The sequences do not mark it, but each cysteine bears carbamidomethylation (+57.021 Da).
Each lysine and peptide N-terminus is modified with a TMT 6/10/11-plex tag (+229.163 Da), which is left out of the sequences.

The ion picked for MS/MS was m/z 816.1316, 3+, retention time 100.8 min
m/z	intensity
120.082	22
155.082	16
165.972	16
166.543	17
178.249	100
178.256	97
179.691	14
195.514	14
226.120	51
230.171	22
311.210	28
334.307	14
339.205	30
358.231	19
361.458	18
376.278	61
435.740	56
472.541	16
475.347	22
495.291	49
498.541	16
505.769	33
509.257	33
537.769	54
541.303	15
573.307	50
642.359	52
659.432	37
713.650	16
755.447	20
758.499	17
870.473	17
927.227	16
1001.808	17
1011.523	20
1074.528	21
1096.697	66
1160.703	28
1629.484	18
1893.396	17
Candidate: QHFLDM[Oxidation]GVIPGAIVTM[Oxidation]VK
Confidence in the match: secure, 99%
Other contenders: none found
Calculated monoisotopic mass: 2445.3530 Da
Error: +8.2 ppm
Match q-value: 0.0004
Protein: Ferrous iron transport protein B (Dhaf_0292, B8G0U1)
Protein's organism: Desulfitobacterium hafniense
Neutral mass: 2445.373 Da
Residues whose order the peaks leave open: V8-I9, P10-M16
Fragment assignments:
immonium F: 120.082
int PGA: 226.120
cleaved tag: 230.171
int IPGA: 339.205
b1: 358.231
y1: 376.278
b5^2+: 435.740
y2: 475.347
b2: 495.291
b6^2+: 509.257
b7^2+: 537.769
b3: 642.359
y4-64: 659.432
b4: 755.447
y5-64: 758.499
b5: 870.473
b7: 1074.528
y9-64: 1096.697
y9: 1160.703

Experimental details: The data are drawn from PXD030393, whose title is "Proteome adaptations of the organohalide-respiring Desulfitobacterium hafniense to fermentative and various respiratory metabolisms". Sample origin: Desulfitobacterium hafniense DCB-2. Conditions of this sample: strain: DCB-2; material: cells; extract: OFF-Gel peptide fraction; fraction: 09. For digestion, trypsin was used. For these measurements the instrument was Orbitrap Fusion Lumos and fragmentation was done by HCD.